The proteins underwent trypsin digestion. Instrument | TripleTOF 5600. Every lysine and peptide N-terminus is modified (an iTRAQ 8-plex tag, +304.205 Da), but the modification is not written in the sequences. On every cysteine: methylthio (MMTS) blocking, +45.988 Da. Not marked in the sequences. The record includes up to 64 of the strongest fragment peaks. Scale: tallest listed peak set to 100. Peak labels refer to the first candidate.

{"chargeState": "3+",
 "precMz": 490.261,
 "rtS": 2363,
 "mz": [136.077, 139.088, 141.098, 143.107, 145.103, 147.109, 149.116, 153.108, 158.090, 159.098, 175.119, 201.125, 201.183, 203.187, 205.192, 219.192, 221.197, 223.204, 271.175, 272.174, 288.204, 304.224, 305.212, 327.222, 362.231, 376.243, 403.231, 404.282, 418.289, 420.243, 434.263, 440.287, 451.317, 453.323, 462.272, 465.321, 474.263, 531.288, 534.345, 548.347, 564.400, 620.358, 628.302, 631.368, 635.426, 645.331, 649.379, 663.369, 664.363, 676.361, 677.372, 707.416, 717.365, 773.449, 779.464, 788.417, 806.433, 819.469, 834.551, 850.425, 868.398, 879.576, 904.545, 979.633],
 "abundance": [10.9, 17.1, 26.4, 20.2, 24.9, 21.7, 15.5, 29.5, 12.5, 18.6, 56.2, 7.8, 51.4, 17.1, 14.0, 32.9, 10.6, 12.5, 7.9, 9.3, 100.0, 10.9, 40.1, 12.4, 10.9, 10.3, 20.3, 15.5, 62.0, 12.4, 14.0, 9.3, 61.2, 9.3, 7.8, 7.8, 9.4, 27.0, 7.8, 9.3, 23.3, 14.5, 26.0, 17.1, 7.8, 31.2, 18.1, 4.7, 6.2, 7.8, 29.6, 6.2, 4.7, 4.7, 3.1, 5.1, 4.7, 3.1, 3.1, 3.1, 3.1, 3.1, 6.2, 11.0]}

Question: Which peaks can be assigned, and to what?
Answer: 158.090 y1-NH3, 175.119 y1, 271.175 y2-NH3, 288.204 y2, 305.212 cleaved tag, 403.231 y3, 418.289 b1, 474.263 y4, 531.288 y5, 620.358 b3, 628.302 y6-NH3, 645.331 y6, 649.379 a4, 677.372 b4, 806.433 b5-H2O

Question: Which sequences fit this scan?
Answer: LSDGFNGADLR
Chance of being right: 0.99
Other contenders: none found

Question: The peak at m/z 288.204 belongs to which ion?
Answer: That's y2 at m/z 288.204, in other words the last 2 residues (LR), charge 1+.

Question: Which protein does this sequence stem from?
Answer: 26S proteasome regulatory subunit 10B (PSMC6, P62333), residues 334 to 344.